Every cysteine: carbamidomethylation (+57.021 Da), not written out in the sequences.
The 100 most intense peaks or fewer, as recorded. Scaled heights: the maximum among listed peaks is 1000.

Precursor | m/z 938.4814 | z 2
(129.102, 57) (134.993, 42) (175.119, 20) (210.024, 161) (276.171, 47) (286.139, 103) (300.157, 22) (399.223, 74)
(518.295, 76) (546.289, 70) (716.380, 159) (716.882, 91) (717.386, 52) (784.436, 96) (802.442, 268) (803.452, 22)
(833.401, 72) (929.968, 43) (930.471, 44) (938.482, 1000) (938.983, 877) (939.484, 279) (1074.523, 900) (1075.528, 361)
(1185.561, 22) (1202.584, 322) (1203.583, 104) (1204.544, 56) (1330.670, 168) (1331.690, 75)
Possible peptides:
1) VGELFKQPEMAQTLER (probable)
Modifications: none
Precursor mass error: -4.1 ppm
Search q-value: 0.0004
Protein's organism: Pseudomonas putida
Observed mass: 1874.948 Da
Stretches of unproven order: V1-E3, P8-Q12, T13-E15
Fragment assignments: a2+ at 129.102, y1+ at 175.119, int FK at 276.171, b3+ at 286.139, int GEL at 300.157, b4+ at 399.223, y4+ at 518.295, b5+ at 546.289, b7-H2O+ at 784.436, b7+ at 802.442, b7+ isotope at 803.452, p-NH3++ at 929.968, p-NH3++ isotope at 930.471, p++ at 938.482, p++ isotope at 938.983, p++ 2nd isotope at 939.484, y9+ at 1074.523, y9+ isotope at 1075.528, y10-NH3+ at 1185.561, y10+ at 1202.584, y10+ isotope at 1203.583, y11+ at 1330.670

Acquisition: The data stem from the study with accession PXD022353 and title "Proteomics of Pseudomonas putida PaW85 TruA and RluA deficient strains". Species of origin: Pseudomonas putida KT2440. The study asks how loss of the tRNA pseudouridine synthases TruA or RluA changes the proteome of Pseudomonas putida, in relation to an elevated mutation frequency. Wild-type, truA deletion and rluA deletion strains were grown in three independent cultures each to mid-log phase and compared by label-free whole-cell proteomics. Sample details: strain: PaW85 (KT2440 isogenic); material: whole cells; genotype: wild type; medium: M9 glucose + casamino acids; time: mid-log phase. Digestion: trypsin. Note that the instrument was LTQ Orbitrap XL.